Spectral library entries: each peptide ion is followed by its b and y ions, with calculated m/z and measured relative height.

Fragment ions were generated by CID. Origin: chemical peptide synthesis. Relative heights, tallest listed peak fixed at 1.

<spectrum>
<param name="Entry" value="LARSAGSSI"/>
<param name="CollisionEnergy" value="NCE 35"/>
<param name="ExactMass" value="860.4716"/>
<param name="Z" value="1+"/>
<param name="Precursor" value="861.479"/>
<mzs>341.230 428.262 556.320 643.352 677.358 730.384 748.395</mzs>
<intensities>0.07 0.02 0.02 0.02 0.04 0.09 1.00</intensities>
<label>"b3" "b4" "b6" "b7" "y7" "b8" "y8"</label>
</spectrum>

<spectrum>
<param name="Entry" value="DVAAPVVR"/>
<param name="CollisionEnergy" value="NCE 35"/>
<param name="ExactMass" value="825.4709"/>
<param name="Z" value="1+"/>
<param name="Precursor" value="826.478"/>
<mzs>274.187 373.256 454.230 553.298 652.366 711.451</mzs>
<intensities>0.03 0.05 0.55 1.00 0.07 0.02</intensities>
<label>"y2" "y3" "b5" "b6" "b7" "y7"</label>
</spectrum>

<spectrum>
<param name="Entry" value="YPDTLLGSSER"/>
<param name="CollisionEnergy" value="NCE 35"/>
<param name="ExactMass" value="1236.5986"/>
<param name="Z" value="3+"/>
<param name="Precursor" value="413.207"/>
<mzs>175.119 239.616 261.123 268.127 304.162 324.669 381.211 391.194 478.226 535.247 590.282 703.366</mzs>
<intensities>0.08 0.15 0.08 0.46 0.23 0.46 0.08 0.31 0.23 1.00 0.85 0.23</intensities>
<label>"y1" "y4(2+)" "b2" "y5(2+)" "y2" "y6(2+)" "y7(2+)" "y3" "y4" "y5" "b5" "b6"</label>
</spectrum>

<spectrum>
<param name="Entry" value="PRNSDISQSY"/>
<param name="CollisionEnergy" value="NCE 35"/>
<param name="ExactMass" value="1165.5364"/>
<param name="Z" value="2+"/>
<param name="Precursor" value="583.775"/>
<mzs>182.081 254.161 269.113 285.635 342.177 368.204 385.693 397.172 449.723 455.236 484.204 493.239 570.263 597.288 683.347 770.379 799.347 898.438 985.470</mzs>
<intensities>0.13 0.01 0.36 0.06 0.01 0.04 0.04 0.04 0.33 0.03 0.37 1.00 0.24 0.03 0.60 0.18 0.07 0.63 0.18</intensities>
<label>"y1" "b2" "y2" "b5(2+)" "b6(2+)" "b3" "b7(2+)" "y3" "b8(2+)" "b4" "y4" "b9(2+)" "b5" "y5" "b6" "b7" "y7" "b8" "b9"</label>
</spectrum>

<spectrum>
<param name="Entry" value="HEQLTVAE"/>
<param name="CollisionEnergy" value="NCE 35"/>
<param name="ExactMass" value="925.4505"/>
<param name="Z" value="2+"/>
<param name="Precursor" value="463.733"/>
<mzs>148.060 219.098 318.166 354.687 390.206 395.167 419.214 508.251 532.298 609.299 708.367 779.405</mzs>
<intensities>0.29 0.55 0.12 0.12 0.74 0.02 0.09 0.08 0.01 0.20 1.00 0.96</intensities>
<label>"y1" "y2" "y3" "b6(2+)" "b7(2+)" "b3" "y4" "b4" "y5" "b5" "b6" "b7"</label>
</spectrum>